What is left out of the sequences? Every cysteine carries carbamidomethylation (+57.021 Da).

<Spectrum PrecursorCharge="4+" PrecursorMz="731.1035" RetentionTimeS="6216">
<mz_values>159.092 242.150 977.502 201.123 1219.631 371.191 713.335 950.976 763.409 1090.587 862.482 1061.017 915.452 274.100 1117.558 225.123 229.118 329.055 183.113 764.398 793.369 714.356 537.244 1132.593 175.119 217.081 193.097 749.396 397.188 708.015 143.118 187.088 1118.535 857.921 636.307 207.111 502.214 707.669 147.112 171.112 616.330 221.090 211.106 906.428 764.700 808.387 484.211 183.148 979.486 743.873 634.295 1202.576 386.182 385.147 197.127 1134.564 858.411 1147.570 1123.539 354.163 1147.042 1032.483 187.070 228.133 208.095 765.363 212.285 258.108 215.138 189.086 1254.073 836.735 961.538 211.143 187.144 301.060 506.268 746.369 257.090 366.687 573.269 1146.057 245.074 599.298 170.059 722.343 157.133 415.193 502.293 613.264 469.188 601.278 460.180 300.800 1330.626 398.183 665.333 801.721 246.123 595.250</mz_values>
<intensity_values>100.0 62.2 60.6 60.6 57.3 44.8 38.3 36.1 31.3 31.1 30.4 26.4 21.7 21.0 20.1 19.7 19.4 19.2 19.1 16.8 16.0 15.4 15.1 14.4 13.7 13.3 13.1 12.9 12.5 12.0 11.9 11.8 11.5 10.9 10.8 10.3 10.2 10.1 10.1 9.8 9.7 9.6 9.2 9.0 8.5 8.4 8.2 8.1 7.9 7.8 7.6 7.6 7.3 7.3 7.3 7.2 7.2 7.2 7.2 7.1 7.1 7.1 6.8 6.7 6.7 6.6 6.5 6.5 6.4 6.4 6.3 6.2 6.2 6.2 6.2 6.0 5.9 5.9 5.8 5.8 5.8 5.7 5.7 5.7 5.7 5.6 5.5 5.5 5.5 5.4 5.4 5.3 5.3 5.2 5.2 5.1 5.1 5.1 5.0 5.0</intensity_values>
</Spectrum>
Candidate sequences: {"EVWSEGLGYADVENRVPCKPETVMR": "99%"}
PTMs: only the fixed ones | Elemental formula: C126H197N35O41S2 | Precursor error: +0.0 ppm | Intensity explained: 30% | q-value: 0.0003 | Protein: Serine beta-lactamase-like protein LACTB, mitochondrial (Lactb, D3ZFJ6) | Protein positions: 135-159 | Species: Rattus norvegicus | Order taken from the database: E1-V2, S4-E5, G6-L7, D11-E13, N14-V16, P17-K19, P20-E21, T22-M24
Peak identities:
Imm-W	159.09
a2	201.12
y16²⁺	950.98
y18²⁺	1061.02
y15²⁺	915.45
y9	1117.56
b2	229.12
y6-H2O	714.36
y1	175.12
b3-H2O	397.19
y18³⁺	707.67
b2-H2O	211.11
b4-H2O	484.21
y12²⁺	743.87
PCK internal	386.18
b8	858.41
GLG internal	228.13
y4	506.27
y6²⁺	366.69
y20²⁺	1146.06
b3	415.19
b5-H2O	613.26
WSEG internal	460.18
Probable co-eluting peptide: LQEIDVFNNQLK (2+, m/z 730.90): y1 147.11, b2 242.15, b3 371.19, b5 599.30, y6 763.41, y7 862.48, y8 977.50, y9 1090.59, y10 1219.63

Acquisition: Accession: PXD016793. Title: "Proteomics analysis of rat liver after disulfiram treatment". The sample was prepared from Rattus norvegicus. Experimental condition: strain: Sprague-Dawley; material: liver; treatment: none (standard diet alone); dose: 0 mg/kg body weight; medium: standard diet; time: 12 weeks. The digesting enzyme was trypsin. Instrument: Q Exactive, HCD.